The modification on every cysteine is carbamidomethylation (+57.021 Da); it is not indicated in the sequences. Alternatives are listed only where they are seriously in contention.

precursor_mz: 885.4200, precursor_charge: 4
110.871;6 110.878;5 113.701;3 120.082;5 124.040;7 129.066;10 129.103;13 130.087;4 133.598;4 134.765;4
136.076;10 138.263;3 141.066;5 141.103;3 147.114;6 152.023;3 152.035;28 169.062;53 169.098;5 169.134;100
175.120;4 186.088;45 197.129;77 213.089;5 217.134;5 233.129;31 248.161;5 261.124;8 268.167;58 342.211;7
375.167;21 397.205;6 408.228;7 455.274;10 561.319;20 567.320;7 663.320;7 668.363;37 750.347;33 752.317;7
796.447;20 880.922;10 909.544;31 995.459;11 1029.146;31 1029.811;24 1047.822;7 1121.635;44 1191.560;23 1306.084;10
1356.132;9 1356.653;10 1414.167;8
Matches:
* GQPVAPYNTTQFLMDDHDQEEPDLKTGLYSK with an M+1 precursor - 80%
Neutral mass: 3537.651 Da (M+1 peak)
Ions assigned:
imm F 120.08
y(1)-H2O 129.10
y(1)-NH3 130.09
imm Y 136.08
int AP-CO 141.10
y(1) 147.11
b(2)-NH3 169.06
int AP 169.10
int PV-CO 169.13
b(2) 186.09
int PV 197.13
int PD 213.09
int PY-CO 233.13
int PY 261.12
int PVA 268.17
int PYN 375.17
y(3) 397.21
y(8)(2+) 455.27
y(10)(2+) 561.32
y(5) 567.32
y(6) 668.36
precursor-NH3(4+) 880.92
y(8) 909.54
y(17)(2+) 995.46
y(26)(3+) 1029.15
b(28)(3+) 1047.82
y(10) 1121.64
y(23)(2+) 1356.13

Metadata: Sample organism: Homo sapiens. Peptides were produced with trypsin as the protease. Dissociation method: HCD.